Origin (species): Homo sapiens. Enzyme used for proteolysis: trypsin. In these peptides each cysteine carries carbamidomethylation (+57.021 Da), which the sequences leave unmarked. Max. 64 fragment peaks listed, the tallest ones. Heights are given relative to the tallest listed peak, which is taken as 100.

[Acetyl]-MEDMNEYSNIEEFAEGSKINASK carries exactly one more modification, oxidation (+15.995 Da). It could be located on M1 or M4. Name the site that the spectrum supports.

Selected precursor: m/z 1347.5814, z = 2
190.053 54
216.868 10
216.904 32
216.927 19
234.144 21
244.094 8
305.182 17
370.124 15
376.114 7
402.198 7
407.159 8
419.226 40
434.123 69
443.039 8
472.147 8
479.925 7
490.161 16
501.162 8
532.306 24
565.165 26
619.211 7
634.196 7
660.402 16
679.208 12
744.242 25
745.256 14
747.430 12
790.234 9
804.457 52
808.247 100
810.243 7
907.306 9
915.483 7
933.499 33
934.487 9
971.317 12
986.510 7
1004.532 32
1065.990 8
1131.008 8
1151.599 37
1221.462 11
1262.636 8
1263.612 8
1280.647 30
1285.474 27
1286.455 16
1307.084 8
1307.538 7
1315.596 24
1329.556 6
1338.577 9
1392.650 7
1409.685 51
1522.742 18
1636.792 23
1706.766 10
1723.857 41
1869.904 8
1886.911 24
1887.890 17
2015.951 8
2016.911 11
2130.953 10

The modified site is M1, giving [Acetyl]-M[Oxidation]EDMNEYSNIEEFAEGSKINASK. b1 at 190.053, b3 at 434.123 and y20^2 at 1131.008: consistent with M1, not with M4.

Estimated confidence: 99%
Ions assigned: y2 (234.14) | y3 (305.18) | y4 (419.23) | y5 (532.31) | y6 (660.40) | y7 (747.43) | y8 (804.46) | y9 (933.50) | y10 (1004.53) | y11 (1151.60) | y12 (1280.65) | y13 (1409.69) | y15 (1636.79) | y16 (1723.86) | y17 (1886.91) | y18 (2015.95) | y20^2 (1131.01) | b1 (190.05) | b3 (434.12) | b4 (565.17) | b5 (679.21) | b6 (808.25) | b7 (971.32) | b10 (1285.47) | y4-17 (402.20) | y9-18 (915.48) | y10-18 (986.51) | y12-18 (1262.64) | y12-17 (1263.61) | y13-17 (1392.65) | y17-17 (1869.90) | b3-64 (370.12) | b4-64 (501.16) | b6-18 (790.23) | precursor-18^2 (1338.58) | int NE (244.09) | int EDM (376.11) | int EDMN (490.16)